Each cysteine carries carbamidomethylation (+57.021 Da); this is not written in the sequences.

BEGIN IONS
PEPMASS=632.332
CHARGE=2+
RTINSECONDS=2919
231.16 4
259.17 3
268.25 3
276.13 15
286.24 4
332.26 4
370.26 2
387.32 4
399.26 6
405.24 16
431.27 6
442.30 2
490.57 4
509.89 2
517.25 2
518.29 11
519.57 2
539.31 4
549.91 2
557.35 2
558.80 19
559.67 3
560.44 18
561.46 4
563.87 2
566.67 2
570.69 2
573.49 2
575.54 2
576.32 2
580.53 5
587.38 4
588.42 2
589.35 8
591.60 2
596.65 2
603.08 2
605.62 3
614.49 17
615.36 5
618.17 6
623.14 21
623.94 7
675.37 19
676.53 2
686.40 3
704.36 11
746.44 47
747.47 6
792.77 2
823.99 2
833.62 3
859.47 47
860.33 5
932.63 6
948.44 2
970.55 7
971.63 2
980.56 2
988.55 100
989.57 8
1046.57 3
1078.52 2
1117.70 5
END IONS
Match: FKEIADEVNAK
Confidence in the match: high
Molecular formula: C56H90N14O19; Monoisotopic mass: 1262.6507 Da; Explained intensity: 77%; Bonds covered: 10 of 10; Protein match: Serine hydroxymethyltransferase (glyA, A6QIV7); Taxon: Staphylococcus aureus; Order taken from the database: none
Assignments: 259.17 is b2-NH3, 276.13 is b2, 332.26 is y3, 387.32 is b3-H2O, 405.24 is b3, 431.27 is y4, 518.29 is b4, 558.80 is y10^2, 560.44 is y5, 561.46 is y5 M+1, 589.35 is b5, 623.14 is parent-H2O^2, 675.37 is y6, 676.53 is y6 M+1, 686.40 is b6-H2O, 704.36 is b6, 746.44 is y7, 747.47 is y7 M+1, 859.47 is y8, 860.33 is y8 M+1, 932.63 is b8, 970.55 is y9-H2O, 971.63 is y9-H2O M+1, 988.55 is y9, 989.57 is y9 M+1, 1046.57 is b9, 1117.70 is b10

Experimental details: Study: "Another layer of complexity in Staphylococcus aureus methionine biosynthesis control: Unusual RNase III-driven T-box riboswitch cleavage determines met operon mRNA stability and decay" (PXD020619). The sample was prepared from Staphylococcus aureus subsp. aureus str. Newman. For digestion, trypsin was used. Peptide fragmentation: CID. Low-resolution MS/MS; allow 0.5 m/z on fragment masses.